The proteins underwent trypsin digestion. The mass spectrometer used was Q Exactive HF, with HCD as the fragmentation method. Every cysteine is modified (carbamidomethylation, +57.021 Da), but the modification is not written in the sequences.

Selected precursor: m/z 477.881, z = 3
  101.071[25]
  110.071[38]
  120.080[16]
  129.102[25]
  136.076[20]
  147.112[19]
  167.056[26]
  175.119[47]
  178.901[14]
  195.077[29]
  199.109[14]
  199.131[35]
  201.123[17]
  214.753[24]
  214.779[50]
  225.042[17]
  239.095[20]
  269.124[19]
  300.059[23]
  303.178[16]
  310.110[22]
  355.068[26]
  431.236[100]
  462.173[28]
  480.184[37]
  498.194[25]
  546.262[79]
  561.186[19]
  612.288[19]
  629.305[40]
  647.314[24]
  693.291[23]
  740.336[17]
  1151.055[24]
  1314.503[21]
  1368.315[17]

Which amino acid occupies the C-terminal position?
Arginine, R.

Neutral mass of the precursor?
That works out to 1430.621 Da: (m/z − 1.00728) × 3.

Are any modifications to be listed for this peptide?
Reportable modification: yes; oxidation on M8.

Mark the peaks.
y1 +R = 175.119 | y2 +Q = 303.178 | y4 +GA = 431.236 | y5 +D = 546.262 | y6 +M[Oxidation] = 693.291 | b5 = 498.194 | b5-H2O = 480.184 | Q immonium = 101.071 | H immonium = 110.071

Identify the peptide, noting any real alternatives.
DGHSTLQM[Oxidation]DGAQR [very high, 99%]